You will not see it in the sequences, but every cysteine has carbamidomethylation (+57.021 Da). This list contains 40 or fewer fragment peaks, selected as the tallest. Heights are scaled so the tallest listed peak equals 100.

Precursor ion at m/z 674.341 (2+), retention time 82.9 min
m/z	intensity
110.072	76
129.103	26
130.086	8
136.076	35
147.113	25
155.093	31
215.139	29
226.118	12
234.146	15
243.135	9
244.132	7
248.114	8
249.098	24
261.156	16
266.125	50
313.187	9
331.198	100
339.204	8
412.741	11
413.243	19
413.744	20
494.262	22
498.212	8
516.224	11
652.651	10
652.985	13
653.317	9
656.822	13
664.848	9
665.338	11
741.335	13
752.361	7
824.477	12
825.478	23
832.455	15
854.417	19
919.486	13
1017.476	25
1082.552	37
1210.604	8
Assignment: HQYSPQLYPSK (99%)
Modified residues: none
Monoisotopic mass: 1346.6619 Da
Share of listed intensity explained: 71%
Cleavages seen: 9 of 10
Source protein: Protein phosphatase EYA4 (EYA4, O95677)
Residues: 136-146
Identified fragments: y3 331.20, H immonium 110.07, b2 266.13, y9 1082.55, Y immonium 136.08, y1-H2O 129.10, b8 1017.48, y1 147.11, b2-NH3 249.10, y4 494.26, b7 854.42, y7 832.46, y2 234.15, b6 741.34, y8 919.49, PQ internal 226.12, b4 516.22, precursor-H2O²⁺ 665.34, y3-H2O 313.19, b2-H2O 248.11, y1-NH3 130.09, y10 1210.60, b4-H2O 498.21, PQL internal 339.20

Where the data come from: Taxon: Homo sapiens. Experimental condition: material: glioblastoma cell line cells. Peptide fragmentation: HCD.